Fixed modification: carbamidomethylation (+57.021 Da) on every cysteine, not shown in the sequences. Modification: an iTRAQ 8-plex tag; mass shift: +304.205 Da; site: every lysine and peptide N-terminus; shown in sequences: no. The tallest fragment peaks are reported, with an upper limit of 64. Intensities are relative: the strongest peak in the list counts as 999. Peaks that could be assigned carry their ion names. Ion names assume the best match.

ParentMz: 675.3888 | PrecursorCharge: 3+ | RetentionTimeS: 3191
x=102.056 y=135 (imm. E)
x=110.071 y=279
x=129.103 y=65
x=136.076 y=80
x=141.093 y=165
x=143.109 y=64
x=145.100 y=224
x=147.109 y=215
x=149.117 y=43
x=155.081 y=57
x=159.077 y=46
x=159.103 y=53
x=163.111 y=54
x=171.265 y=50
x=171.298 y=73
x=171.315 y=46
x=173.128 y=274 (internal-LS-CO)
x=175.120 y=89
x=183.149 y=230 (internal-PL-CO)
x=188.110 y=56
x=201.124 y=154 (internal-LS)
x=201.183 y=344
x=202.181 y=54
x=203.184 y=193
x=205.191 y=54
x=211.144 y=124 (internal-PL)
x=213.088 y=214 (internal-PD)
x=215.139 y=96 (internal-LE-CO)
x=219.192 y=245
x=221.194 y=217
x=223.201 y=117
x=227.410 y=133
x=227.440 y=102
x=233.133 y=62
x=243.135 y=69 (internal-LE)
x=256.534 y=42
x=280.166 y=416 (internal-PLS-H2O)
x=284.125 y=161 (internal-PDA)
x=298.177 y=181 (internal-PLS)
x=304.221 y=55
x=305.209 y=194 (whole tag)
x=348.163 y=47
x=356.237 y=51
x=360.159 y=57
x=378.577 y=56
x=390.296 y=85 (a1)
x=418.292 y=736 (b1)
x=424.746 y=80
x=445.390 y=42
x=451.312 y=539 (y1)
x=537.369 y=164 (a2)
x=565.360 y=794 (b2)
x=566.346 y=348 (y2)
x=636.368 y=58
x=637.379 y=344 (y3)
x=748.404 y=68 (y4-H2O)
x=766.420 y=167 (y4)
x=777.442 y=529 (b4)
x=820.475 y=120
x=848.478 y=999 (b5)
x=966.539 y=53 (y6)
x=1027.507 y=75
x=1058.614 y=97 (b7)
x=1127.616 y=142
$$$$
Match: LFPDAPLSLEAN(+0.98)K (0.99)
Formula: C79[13C]14H150N20[15N]2O27; Theoretical neutral mass: 2023.1451 Da; Mass error: -0.3 ppm; Matched intensity: 64%; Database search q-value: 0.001; Precursor neutral mass: 2023.145 Da; Order taken from the database: P3-D4, P6-L7, S8-L9

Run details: The sample material stems from Capra hircus. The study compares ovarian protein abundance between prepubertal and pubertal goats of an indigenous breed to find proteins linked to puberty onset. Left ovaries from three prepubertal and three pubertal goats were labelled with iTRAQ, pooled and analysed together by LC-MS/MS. Sample conditions: strain: Anhui white goat; material: ovary; itraq mix: prepubertal and pubertal ovaries. The protease used was trypsin. The instrument was Q Exactive HF.